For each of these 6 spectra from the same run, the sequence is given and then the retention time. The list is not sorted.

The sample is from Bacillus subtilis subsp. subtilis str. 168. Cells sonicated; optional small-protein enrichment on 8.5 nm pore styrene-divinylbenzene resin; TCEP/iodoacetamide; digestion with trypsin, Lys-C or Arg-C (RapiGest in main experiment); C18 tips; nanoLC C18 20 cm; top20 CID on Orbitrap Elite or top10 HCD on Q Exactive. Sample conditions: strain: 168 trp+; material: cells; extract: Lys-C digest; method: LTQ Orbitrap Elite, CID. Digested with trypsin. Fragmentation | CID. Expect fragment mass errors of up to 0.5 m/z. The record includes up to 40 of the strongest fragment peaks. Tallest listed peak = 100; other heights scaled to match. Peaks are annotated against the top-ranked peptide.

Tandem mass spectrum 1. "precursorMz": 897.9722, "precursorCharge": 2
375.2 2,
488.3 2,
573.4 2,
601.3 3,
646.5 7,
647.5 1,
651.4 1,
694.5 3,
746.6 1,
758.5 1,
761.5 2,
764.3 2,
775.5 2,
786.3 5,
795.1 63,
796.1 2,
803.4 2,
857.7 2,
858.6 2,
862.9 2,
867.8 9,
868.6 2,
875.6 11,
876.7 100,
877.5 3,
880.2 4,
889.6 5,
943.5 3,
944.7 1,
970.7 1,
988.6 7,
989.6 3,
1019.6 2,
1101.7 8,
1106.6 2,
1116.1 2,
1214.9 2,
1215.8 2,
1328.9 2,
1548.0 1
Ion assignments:
- 646.5: y5
- 761.5: y6 +D
- 875.6: y7 +N
- 988.6: y8 +I
- 1101.7: y9 +L
- 795.1: y13++
- 694.5: b5
- 858.6: y7-NH3
- 786.3: y13-H2O++
- 647.5: y5 13C
- 989.6: y8 13C
Putative peptide: [+43.0058]-YPYNLLINDLRETK
Chance of being right: 90%
Other possibilities: -
Elution time: 128.3 minutes

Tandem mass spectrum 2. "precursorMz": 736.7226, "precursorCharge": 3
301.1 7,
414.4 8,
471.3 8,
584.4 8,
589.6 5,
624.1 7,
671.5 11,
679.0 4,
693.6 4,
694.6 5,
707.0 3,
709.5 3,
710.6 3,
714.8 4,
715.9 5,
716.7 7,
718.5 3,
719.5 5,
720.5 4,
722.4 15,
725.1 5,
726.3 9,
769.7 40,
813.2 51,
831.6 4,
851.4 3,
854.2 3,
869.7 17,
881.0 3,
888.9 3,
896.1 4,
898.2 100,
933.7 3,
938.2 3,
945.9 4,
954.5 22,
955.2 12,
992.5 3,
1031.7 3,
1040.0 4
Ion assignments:
- 624.1: y11++
- 769.7: y14++ +GFS
- 813.2: y15++ +S
- 869.7: y16++ +I
- 898.2: y17++ +G
- 954.5: y18++ +L
- 414.4: b4
- 471.3: b5 +G
- 584.4: b6 +I
- 671.5: b7 +S
- 831.6: b16++
- 881.0: b17++ +V
Putative peptide: [+43.0058]-SGLLGISGFSSDLRDIVEATK
Chance of being right: 85%
Other possibilities: anything else (15%)
Elution time: 149.5 minutes

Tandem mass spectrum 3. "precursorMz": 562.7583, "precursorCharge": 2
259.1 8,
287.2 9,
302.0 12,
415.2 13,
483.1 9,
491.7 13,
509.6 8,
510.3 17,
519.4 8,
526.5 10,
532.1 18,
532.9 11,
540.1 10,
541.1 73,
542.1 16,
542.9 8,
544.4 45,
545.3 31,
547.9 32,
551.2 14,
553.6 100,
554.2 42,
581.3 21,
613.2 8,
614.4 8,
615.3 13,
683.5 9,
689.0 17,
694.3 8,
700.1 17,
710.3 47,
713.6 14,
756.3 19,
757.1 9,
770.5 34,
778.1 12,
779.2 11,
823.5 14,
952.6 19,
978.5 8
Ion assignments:
- 510.3: y4
- 581.3: y5 +A
- 710.3: y6 +E
- 823.5: y7 +I
- 952.6: y8 +E
- 302.0: b2 +[+43.0058]-EE
- 415.2: b3 +I
- 544.4: b4 +E
- 615.3: b5 +A
- 978.5: b8 +YAE
- 259.1: y2-NH3
- 553.6: precursor-H2O++
Putative peptide: [+43.0058]-EEIEAYAEK
Chance of being right: 90%
Other possibilities: -
Elution time: 67.7 minutes

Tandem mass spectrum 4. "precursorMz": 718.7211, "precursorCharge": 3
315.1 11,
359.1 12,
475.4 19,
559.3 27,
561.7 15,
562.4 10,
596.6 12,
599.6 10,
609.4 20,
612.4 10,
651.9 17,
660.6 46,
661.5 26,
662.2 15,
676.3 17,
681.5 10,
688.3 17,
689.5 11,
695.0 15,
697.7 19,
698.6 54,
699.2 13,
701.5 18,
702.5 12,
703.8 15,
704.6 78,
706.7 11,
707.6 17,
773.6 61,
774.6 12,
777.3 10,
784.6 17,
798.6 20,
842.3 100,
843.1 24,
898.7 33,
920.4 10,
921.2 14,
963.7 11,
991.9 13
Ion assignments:
- 315.1: y3 +PAK
- 559.3: y5 +PF
- 963.7: y8 +QLY
- 681.5: y11++ +RIE
- 773.6: y13++ +IA
- 842.3: y14++ +H
- 898.7: y15++ +L
- 599.6: y15+++
- 991.9: y16++ +W
- 359.1: b2 +[+43.0058]-EW
- 609.4: b4 +LH
- 475.4: b7++ +IAR
- 596.6: b9++ +IE
- 660.6: b10++ +Q
- 798.6: b12++ +LY
- 920.4: b14++ +PF
Putative peptide: [+43.0058]-EWLHIARIEQLYPFPAK
Chance of being right: 85%
Other possibilities: anything else (15%)
Elution time: 134.4 minutes

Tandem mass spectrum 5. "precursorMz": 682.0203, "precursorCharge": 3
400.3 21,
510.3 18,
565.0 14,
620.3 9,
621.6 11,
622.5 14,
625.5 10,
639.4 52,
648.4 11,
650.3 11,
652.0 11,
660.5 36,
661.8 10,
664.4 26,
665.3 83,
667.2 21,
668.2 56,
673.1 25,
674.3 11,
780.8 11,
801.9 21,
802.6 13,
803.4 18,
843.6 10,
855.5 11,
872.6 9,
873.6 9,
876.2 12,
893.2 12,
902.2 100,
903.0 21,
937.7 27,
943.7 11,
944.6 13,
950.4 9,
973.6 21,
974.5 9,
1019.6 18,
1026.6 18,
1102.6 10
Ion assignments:
- 803.4: y6
- 973.6: y8 +GL
- 1102.6: y9 +E
- 780.8: y13++
- 873.6: y15++ +GK
- 902.2: y16++ +G
- 937.7: y17++ +A
- 625.5: y17+++
- 843.6: b8
- 565.0: b11++ +VEG
- 621.6: b12++ +L
- 876.2: b16++
- 974.5: y8 13C
Putative peptide: [+57.0215]-LAGGKPVYVEGLEENHFK
Chance of being right: 85%
Other possibilities: anything else (15%)
Elution time: 68.7 minutes

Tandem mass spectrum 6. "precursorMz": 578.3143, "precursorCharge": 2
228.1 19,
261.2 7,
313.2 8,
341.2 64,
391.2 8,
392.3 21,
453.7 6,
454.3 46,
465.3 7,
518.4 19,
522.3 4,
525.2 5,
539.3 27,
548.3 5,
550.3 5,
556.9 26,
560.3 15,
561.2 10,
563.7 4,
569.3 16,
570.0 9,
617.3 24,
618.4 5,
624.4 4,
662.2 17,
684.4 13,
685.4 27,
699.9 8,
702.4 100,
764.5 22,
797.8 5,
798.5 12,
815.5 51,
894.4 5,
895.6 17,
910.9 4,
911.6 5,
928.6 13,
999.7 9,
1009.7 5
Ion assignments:
- 261.2: y2 +NK
- 392.3: y3 +M
- 539.3: y4 +F
- 702.4: y5 +Y
- 815.5: y6 +I
- 928.6: y7 +L
- 999.7: y8 +A
- 228.1: b2 +[+43.0058]-IA
- 341.2: b3 +L
- 454.3: b4 +I
- 617.3: b5 +Y
- 764.5: b6 +F
- 895.6: b7 +M
- 1009.7: b8 +N
- 522.3: y4-NH3
- 684.4: y5-H2O
- 685.4: y5-NH3
- 911.6: y7-NH3
- 313.2: a3
- 569.3: precursor-H2O++
- 618.4: b5 13C
Putative peptide: [+43.0058]-IALIYFMNK
Chance of being right: 90%
Other possibilities: -
Elution time: 150.7 minutes